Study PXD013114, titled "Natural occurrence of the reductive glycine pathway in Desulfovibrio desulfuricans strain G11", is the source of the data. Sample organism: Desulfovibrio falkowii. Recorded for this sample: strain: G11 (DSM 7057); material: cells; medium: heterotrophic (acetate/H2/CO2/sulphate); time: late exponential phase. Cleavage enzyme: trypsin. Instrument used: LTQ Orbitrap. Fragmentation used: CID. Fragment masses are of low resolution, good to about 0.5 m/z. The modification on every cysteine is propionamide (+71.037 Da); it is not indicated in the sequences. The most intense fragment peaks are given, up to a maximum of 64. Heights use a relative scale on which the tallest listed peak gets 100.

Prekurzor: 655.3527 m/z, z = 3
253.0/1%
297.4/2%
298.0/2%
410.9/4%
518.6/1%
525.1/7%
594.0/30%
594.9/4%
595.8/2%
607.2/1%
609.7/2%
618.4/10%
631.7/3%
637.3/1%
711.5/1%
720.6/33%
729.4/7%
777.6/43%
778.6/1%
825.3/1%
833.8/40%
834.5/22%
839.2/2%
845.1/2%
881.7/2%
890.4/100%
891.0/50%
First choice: AIIINPEGGKNQPLQDEK - good
PTMs: none
Chemical formula: C85H142N24O29
Monoisotopic mass: 1963.0375 Da
Mass error: -0.6 ppm
Bonds covered: 6 of 17
Protein: Aldehyde ferredoxin oxidoreductase C-terminal domain-containing protein (Defa_04250, A0ABQ0E5E6)
Position in protein: 199-216
Species: Desulfovibrio falkowii
Stretches of unproven order: P6-Q12, P13-K18
Fragment assignments:
| m/z | ion |
|---|---|
| 729.4 | y6 |
| 720.6 | y13^2 |
| 777.6 | y14^2 |
| 833.8 | y15^2 |
| 890.4 | y16^2 |
| 594.0 | y16^3 |
| 631.7 | y17^3 |
| 298.0 | b3 |
| 410.9 | b4 |
| 525.1 | b5 |
| 618.4 | b12^2 |